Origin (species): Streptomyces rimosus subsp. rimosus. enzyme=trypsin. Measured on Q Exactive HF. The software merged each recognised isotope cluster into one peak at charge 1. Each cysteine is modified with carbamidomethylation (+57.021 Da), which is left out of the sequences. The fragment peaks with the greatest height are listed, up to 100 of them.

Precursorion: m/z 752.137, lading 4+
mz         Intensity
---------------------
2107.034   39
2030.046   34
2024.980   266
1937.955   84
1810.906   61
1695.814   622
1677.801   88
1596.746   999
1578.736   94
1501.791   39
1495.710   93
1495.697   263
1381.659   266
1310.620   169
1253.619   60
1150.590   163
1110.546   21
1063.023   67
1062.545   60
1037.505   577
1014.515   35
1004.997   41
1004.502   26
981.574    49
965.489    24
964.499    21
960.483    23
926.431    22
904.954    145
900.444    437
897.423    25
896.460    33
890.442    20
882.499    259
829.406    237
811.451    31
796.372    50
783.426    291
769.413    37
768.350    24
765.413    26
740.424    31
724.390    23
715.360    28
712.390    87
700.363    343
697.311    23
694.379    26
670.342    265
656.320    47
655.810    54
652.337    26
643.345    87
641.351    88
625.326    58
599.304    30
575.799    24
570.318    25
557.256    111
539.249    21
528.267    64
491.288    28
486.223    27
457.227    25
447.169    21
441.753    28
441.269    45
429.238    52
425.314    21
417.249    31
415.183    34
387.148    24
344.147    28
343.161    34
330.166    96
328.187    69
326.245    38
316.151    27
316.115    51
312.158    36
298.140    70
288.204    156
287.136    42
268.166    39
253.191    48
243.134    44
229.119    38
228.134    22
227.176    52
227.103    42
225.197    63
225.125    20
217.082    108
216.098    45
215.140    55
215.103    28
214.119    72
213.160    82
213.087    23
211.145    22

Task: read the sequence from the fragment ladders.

The precursor has m/z 752.137 and charge 4+, which gives a neutral mass of 3004.519 Da.

y series, reading in from the C-terminus, initial value water plus a proton (19.018):
y2 288.204: +269.186 = maybe L/I + R; order not shown
y3 417.249: +129.045 = E
y5 643.345: +226.096 = maybe E + P; order not shown
y6 700.363: +57.018 = G
y7 829.406: +129.043 = E
y8 900.444: +71.038 = A
y9 1037.505: +137.061 = H
y10 1150.590: +113.085 = L/I
y11 1310.620: +160.030 = C(+57.02)
y12 1381.659: +71.039 = A
y13 1495.697: +114.038 = N
y14 1596.746: +101.049 = T
y15 1695.814: +99.068 = V
y17 1937.955: +242.141 = maybe E + L/I, or K + N; order not shown
y18 2024.980: +87.025 = S
Intact peptide (MH+) less the final y ion: 980.55 = residues left unassigned

Beginning at a proton (1.007), read the b ions from the N-terminus:
b ion 214.119: +213.112 = maybe G + R, or N + V; order not shown
b ion 343.161: +129.042 = E
b ion 557.256: +214.095 = maybe D + V; order not shown
b ion 670.342: +113.086 = L/I
b ion 783.426: +113.084 = L/I
b ion 882.499: +99.073 = V
b ion 981.574: +99.075 = V

Together the steps give [213.112]E[214.095]LLVVS[242.141]VTNACLHAEG[226.096]E[269.186], with each open stretch written as its mass. L is written for L/I.

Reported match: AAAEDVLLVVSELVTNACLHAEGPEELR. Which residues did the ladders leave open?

AAA accounts for the 213.112 gap (calc. 213.111).
DV accounts for the 214.095 gap (calc. 214.095).
EL accounts for the 242.141 gap (calc. 242.127).
PE accounts for the 226.096 gap (calc. 226.095).
LR accounts for the 269.186 gap (calc. 269.185).
The peptide's calculated mass is 3004.518 Da.

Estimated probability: 99%
Annotated peaks:
ion	m/z
VL internal	213.160
b3	214.119
DV internal	215.103
EL-CO internal	215.140
TN internal	216.098
SE internal	217.082
EL-H2O internal	225.125
PE internal	227.103
LL internal	227.176
EL internal	243.134
TNA internal	287.136
y2	288.204
VSE-H2O internal	298.140
SEL-H2O internal	312.158
AED internal	316.115
VSE internal	316.151
VLL internal	326.245
DVL internal	328.187
SEL internal	330.166
b4	343.161
EDV internal	344.147
AEDV internal	415.183
y3	417.249
VLLV internal	425.314
VSEL internal	429.238
DVLL internal	441.269
TNAC internal	447.169
EDVL internal	457.227
b6-H2O	539.249
b6	557.256
y10^2+	575.799
y5-H2O	625.326
y5	643.345
b7-H2O	652.337
y11^2+	655.810
b7	670.342
y6	700.363
b8-H2O	765.413
b8	783.426
y7	829.406
b9	882.499
y8	900.444
y16^2+	904.954
b10	981.574
y9	1037.505
y10	1150.590
y11	1310.620
y12	1381.659
y13	1495.697
y14-H2O	1578.736
y14	1596.746
y15-H2O	1677.801
y15	1695.814
y17	1937.955
y18	2024.980
y19-NH3	2107.034